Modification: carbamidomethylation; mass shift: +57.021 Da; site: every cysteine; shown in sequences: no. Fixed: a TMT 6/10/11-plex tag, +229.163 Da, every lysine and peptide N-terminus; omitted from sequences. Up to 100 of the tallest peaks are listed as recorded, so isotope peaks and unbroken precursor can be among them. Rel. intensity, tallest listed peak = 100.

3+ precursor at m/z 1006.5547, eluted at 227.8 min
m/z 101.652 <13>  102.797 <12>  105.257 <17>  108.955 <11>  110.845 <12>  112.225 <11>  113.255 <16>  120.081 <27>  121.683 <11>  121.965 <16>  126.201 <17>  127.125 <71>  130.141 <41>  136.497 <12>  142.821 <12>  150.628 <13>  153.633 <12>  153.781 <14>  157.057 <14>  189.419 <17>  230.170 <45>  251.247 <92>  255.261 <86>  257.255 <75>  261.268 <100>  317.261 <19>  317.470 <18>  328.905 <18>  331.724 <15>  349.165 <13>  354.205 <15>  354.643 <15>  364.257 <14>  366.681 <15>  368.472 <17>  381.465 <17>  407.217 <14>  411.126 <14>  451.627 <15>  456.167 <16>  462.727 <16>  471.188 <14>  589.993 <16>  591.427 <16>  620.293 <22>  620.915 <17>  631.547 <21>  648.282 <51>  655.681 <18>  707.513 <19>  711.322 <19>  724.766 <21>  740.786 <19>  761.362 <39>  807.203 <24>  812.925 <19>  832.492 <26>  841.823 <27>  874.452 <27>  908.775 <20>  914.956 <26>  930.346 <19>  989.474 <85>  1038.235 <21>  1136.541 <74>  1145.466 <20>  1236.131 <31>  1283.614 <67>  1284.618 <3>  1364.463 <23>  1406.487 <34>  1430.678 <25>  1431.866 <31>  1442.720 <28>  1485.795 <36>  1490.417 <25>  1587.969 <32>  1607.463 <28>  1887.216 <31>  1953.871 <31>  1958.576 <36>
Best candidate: ECEIIDFFFPSTLKDEVLK
Assignment confidence: 0.90
Formula: C132[13C]12H224N25[15N]3O39S; Intensity explained: 29%; Protein match: Small ribosomal subunit protein uS5 (MGAL_10B072750, A0A8B6HN22); Protein positions: 134-152; Organism: Mytilus galloprovincialis; Measured neutral mass: 3016.642 Da; Residues the ladder does not order: E1-E3, P10-K14, D15-K19
Marked peaks: 989.474 b6; 1136.541 b7; 127.125 reporter; 1283.614 b8; 648.282 b3; 230.170 whole tag; 130.141 reporter; 761.362 b4; 1587.969 y10; 120.081 Imm-F; 874.452 b5; 832.492 y5; 1430.678 b9; 620.293 a3; 1284.618 b8 isotope

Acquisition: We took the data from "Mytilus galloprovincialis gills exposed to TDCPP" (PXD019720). The sample is from Mytilus galloprovincialis. Sample conditions: run type: fraction series; material: gills; mixed conditions: control, solvent control (acetone) and TDCPP 10 µg/L at 7 and 28 days; extract: high pH reversed-phase peptide fraction; fraction: fraction 6. Protease: trypsin. Recorded on LTQ Orbitrap Elite.